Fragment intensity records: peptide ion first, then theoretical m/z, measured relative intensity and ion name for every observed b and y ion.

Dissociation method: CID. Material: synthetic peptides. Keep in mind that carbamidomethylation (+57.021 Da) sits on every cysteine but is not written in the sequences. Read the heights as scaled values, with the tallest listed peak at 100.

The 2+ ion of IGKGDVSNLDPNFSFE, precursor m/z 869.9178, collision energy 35
295.129 3 y2
382.161 3 y3
471.256 3 b5
500.259 1 b10(2+)
529.229 4 y4
570.325 9 b6
643.272 3 y5
657.357 7 b7
679.341 5 b13(2+)
722.857 13 b14(2+)
740.325 88 y6
771.400 8 b8
784.865 2 y14(2+)
796.391 25 b15(2+)
813.376 9 y15(2+)
855.352 24 y7
884.484 21 b9
968.436 5 y8
999.511 100 b10
1082.479 5 y9
1096.563 1 b11
1169.511 11 y10
1210.606 6 b12
1268.579 4 y11
1357.675 15 b13
1440.628 2 y13
1444.707 7 b14

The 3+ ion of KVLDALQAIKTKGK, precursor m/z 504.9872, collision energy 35
204.134 2 y2
228.171 3 b2
320.705 1 b6(2+)
337.732 2 y6(2+)
341.255 2 b3
373.250 3 y7(2+)
384.734 3 b7(2+)
420.253 3 b8(2+)
433.277 16 y4
437.279 51 y8(2+)
456.282 7 b4
476.795 4 b9(2+)
493.821 100 y9(2+)
527.319 4 b5
529.340 9 y10(2+)
561.372 8 y5
586.854 9 y11(2+)
591.366 2 b11(2+)
640.403 5 b6
643.396 53 y12(2+)
655.414 7 b12(2+)
674.456 6 y6
683.924 23 b13(2+)
692.930 63 y13(2+)
745.493 7 y7
768.461 3 b7
839.499 4 b8
873.552 2 y8
952.583 2 b9

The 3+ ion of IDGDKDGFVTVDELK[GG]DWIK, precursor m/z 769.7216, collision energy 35
229.118 4 b2
260.197 9 y2
281.155 2 y4(2+)
286.140 3 b3
322.648 2 b6(2+)
351.159 2 b7(2+)
401.167 10 b4
402.224 7 y5(2+)
424.693 4 b8(2+)
446.276 30 y3
458.766 24 y6(2+)
474.227 8 b9(2+)
523.287 15 y7(2+)
524.751 17 b10(2+)
529.262 12 b5
561.303 65 y4
574.285 11 b11(2+)
580.801 17 y8(2+)
630.335 27 y9(2+)
631.799 29 b12(2+)
644.289 16 b6
680.859 46 y10(2+)
696.320 42 b13(2+)
701.310 18 b7
730.393 20 y11(2+)
752.862 97 b14(2+)
803.441 100 y5
803.927 41 y12(2+)
832.438 14 y13(2+)
848.378 35 b8
873.931 41 b15(2+)
889.952 10 y14(2+)
916.525 61 y6
931.444 39 b16(2+)
947.447 60 b9
953.999 12 y15(2+)
1011.513 20 y16(2+)
1024.484 42 b17(2+)
1040.023 23 y17(2+)
1045.568 32 y7
1048.495 46 b10
1081.026 98 b18(2+)
1097.537 21 y18(2+)
1147.563 26 b11
1160.595 70 y8
1259.663 11 y9
1262.590 11 b12
1360.711 7 y10
1391.633 9 b13
1504.717 4 b14

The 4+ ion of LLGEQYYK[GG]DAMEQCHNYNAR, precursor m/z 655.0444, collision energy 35
227.175 2 b2
523.262 1 y4
541.298 1 b5
584.251 4 y13(3+)
596.252 2 y9(2+)
637.305 2 y5
638.605 2 y14(3+)
692.960 3 y15(3+)
697.290 3 y11(2+)
704.361 1 b6
735.646 3 y16(3+)
754.804 4 y12(2+)
778.660 2 y17(3+)
791.341 2 b18(3+)
797.667 100 y18(3+)
835.362 14 y19(3+)
867.425 1 b7
875.873 2 y13(2+)
957.404 2 y14(2+)
1038.936 1 y15(2+)

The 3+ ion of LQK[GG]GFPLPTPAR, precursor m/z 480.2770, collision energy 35
242.150 2 b2
271.158 30 y5(2+)
343.209 8 y3
344.692 3 b5(2+)
376.227 9 y7(2+)
393.219 11 b6(2+)
444.257 3 y4
449.761 100 y8(2+)
498.287 2 b8(2+)
541.309 82 y5
548.811 2 b9(2+)
597.338 1 b10(2+)
599.341 5 y10(2+)
632.856 1 b11(2+)
654.393 2 y6
663.370 2 y11(2+)
688.378 10 b5
751.446 1 y7
898.515 12 y8

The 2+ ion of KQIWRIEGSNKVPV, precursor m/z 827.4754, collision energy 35
670.875 15 b11(2+)
712.425 7 b5
720.410 100 b12(2+)
763.428 2 y13(2+)
768.936 3 b13(2+)
954.552 4 b7
1340.743 3 b11
1439.812 7 b12

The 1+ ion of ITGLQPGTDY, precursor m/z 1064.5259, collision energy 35
385.245 1 b4
513.303 10 b5
552.230 100 y5
667.377 1 b7
680.289 12 y6
768.425 8 b8
850.394 4 y8
883.452 24 b9
951.442 2 y9

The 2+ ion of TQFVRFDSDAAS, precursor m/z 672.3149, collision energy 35
230.114 4 b2
377.182 2 b3
450.183 2 y5
476.250 2 b4
548.757 3 b9(2+)
557.762 1 y10(2+)
565.210 1 y6
584.275 38 b10(2+)
619.794 100 b11(2+)
632.352 4 b5
712.278 2 y7
779.420 2 b6
868.380 5 y8
894.447 6 b7
967.448 3 y9
981.479 3 b8
1096.506 7 b9
1114.516 12 y10
1167.543 9 b10